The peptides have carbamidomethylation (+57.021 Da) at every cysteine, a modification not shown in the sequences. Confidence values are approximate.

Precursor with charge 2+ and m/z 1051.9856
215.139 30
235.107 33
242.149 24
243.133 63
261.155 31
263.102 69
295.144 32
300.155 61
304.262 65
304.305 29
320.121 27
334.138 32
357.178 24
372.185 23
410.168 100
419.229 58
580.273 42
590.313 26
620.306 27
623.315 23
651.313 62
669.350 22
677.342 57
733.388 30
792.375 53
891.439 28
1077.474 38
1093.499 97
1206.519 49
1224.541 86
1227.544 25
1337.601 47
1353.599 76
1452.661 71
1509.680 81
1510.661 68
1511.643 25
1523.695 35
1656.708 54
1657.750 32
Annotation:
  261.16 y2 +NK
  590.31 y5 +SLE
  677.34 y6 +S
  792.38 y7 +D
  891.44 y8 +V
  1093.50 y10 +SD
  1224.54 y11 +M
  1452.66 y13 +DL
  1509.68 y14 +G
  243.13 b2 +LE
  300.16 b3 +G
  651.31 b6 +FFG
  372.19 y3-H2O
  1206.52 y11-H2O
  215.14 a2
  623.32 a6
  295.14 internal FF
  320.12 internal FGD
  334.14 internal EGF
  357.18 internal LEN
Top candidate: LEGFFGDLMSDVDSSLENK, probability 99%
Elemental formula: C91H139N21O34S
Monoisotopic mass: 2101.9514 Da
Mass error: +2.5 ppm
Cleavages seen: 11 of 18
From protein: Importin-beta N-terminal domain-containing protein (TGGT1_222380, A0A125YMQ8)
Organism: Toxoplasma gondii

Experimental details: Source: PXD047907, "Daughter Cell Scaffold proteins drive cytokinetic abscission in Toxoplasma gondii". The material is from Toxoplasma gondii GT1. Recorded for this sample: material: tachyzoites. The peptides result from digestion with trypsin. Acquisition instrument: Q Exactive.